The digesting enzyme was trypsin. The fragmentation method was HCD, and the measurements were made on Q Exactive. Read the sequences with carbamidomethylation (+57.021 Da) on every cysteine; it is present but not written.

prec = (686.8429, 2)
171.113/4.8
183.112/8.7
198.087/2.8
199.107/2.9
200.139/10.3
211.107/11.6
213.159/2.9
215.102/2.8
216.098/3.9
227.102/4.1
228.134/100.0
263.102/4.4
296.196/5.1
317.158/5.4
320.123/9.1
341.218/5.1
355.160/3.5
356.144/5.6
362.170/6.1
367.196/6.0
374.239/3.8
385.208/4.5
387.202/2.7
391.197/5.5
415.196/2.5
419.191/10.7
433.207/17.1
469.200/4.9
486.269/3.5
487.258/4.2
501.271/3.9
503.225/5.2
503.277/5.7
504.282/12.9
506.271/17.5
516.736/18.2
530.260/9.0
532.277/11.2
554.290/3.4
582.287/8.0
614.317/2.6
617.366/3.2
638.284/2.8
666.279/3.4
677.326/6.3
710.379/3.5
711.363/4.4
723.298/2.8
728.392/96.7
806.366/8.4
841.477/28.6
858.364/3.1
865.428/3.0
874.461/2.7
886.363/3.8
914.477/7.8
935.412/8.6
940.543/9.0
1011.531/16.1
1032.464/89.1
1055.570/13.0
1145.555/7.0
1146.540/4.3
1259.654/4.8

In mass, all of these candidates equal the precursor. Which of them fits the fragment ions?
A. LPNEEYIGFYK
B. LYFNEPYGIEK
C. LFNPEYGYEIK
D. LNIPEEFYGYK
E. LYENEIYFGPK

Candidate D.

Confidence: 99%
What each peak is:
b2 228.134
y8 1032.464
y8^2 516.736
b2-17 211.107
a2 200.139
y4 530.260
y7 935.412
y6 806.366
y9 1145.555
y5 677.326
y3 367.196
int(PEE) 356.144
b3 341.218
int(PE) 227.102
int(PEEFY) 666.279
int(PE-28) 199.107
int(PEEFYG) 723.298
Probably co-isolated: LGFDVIPQENLK/2 at m/z 686.88, with b2 171.113, y3 374.239, b4 433.207, b5 532.277, y6 728.392, y7 841.477, y8 940.543, y9 1055.570, y11 1259.654